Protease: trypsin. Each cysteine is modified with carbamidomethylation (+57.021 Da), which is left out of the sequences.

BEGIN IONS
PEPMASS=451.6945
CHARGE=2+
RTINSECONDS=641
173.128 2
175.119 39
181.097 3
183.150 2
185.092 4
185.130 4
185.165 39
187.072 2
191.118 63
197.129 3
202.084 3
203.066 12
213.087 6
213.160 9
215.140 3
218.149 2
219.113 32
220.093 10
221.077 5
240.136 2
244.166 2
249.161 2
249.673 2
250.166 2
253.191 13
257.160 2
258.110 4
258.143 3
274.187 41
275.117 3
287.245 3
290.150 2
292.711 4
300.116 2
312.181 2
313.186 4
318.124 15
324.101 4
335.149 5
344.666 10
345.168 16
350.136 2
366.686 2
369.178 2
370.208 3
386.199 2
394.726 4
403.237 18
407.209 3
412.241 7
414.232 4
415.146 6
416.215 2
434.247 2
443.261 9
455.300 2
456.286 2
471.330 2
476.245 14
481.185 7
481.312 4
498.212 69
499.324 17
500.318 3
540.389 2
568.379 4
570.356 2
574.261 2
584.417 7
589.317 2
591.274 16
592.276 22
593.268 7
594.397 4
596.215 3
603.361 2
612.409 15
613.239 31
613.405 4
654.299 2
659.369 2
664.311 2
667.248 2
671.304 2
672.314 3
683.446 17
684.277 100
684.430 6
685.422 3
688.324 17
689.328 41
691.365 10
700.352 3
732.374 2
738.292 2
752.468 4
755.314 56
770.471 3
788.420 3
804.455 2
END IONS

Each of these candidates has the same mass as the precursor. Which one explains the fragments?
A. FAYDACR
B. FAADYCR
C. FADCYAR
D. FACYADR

Best fit: B
The counts of b and y ions that match are 5 for A, 8 for B, 4 for C and 6 for D.

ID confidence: 0.99
Identified fragments:
m/z 175.119: y1
m/z 335.149: y2
m/z 498.212: y3
m/z 613.239: y4
m/z 684.277: y5
m/z 755.314: y6
m/z 219.113: b2
m/z 290.150: b3
m/z 318.124: y2-NH3
m/z 481.185: y3-NH3
m/z 596.215: y4-NH3
m/z 667.248: y5-NH3
m/z 738.292: y6-NH3
m/z 191.118: a2
m/z 187.072: int AD
m/z 258.110: int AAD
m/z 324.101: int YC
m/z 350.136: int ADY